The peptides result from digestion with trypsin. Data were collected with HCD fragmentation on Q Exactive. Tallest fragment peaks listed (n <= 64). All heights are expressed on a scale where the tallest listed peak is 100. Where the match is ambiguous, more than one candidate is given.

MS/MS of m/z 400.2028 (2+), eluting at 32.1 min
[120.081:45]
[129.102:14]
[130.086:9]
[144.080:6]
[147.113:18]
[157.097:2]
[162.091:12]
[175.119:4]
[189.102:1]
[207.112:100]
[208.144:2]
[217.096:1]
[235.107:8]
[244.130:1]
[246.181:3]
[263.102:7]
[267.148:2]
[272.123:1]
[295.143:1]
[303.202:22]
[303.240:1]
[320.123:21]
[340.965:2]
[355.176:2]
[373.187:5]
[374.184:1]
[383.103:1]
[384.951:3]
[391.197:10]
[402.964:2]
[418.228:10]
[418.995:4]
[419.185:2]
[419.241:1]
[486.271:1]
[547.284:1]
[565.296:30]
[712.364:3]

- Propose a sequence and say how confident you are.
  SFFDGVK
Posterior probability: 0.99

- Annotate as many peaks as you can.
  imm F = 120.081 | y1-H2O = 129.102 | y1-NH3 = 130.086 | y1 = 147.113 | internal GV = 157.097 | a2 = 207.112 | b2-H2O = 217.096 | b2 = 235.107 | y2 = 246.181 | internal FD = 263.102 | internal FF-CO = 267.148 | internal DGV = 272.123 | internal FF = 295.143 | y3 = 303.202 | internal FDG = 320.123 | precursor-H2O 2+ = 391.197 | y4 = 418.228 | y5-H2O = 547.284 | y5 = 565.296 | y6 = 712.364

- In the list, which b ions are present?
  b2.